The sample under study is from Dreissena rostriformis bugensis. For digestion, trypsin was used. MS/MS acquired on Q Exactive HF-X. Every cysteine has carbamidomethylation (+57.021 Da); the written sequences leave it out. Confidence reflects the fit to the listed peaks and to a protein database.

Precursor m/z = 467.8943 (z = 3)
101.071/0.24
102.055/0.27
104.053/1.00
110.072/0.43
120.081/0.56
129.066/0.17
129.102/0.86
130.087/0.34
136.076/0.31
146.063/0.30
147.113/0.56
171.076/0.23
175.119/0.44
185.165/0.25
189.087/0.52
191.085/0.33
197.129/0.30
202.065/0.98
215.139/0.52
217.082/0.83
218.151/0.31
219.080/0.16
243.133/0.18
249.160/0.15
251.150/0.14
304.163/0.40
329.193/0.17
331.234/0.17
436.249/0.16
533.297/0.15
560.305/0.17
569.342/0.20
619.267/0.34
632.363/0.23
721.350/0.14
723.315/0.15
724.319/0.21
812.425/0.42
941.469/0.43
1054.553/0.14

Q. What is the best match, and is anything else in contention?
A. MSEIEDQTHLAK
P(correct): 99%

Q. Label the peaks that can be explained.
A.
101.071  immonium Q
102.055  immonium E
104.053  immonium M
110.072  immonium H
129.102  y1-H2O
130.087  y1-NH3
147.113  y1
191.085  a2
218.151  y2
219.080  b2
331.234  y3
569.342  y5
812.425  y7
941.469  y8
1054.553  y9

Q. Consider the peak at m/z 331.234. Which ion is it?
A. m/z 331.234 is assigned as y3, that is, the last 3 residues (LAK), charge 1+.